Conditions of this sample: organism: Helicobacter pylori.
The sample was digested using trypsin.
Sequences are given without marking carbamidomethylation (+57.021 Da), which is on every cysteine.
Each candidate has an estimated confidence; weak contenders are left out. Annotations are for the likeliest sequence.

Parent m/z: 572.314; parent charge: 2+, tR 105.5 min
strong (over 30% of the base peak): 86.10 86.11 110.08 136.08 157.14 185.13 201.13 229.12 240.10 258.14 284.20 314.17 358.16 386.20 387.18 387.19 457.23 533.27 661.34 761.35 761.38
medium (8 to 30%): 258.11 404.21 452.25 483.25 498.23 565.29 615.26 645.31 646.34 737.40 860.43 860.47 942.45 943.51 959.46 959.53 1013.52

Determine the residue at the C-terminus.
K, that is, lysine.

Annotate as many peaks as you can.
[(404.21, "y3 +QEK"), (646.34, "y5 +IE"), (761.38, "y6 +D"), (860.43, "y7 +V"), (185.13, "b2 +AI"), (284.20, "b3 +V"), (258.14, "y2-H2O"), (386.20, "y3-H2O"), (387.19, "y3-NH3"), (157.14, "a2"), (314.17, "int(VVD)"), (358.16, "int(DIE)"), (457.23, "int(VDIE)"), (86.10, "imm(L/I)")]

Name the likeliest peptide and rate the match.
{"AIVVDIEQEK": "99%"}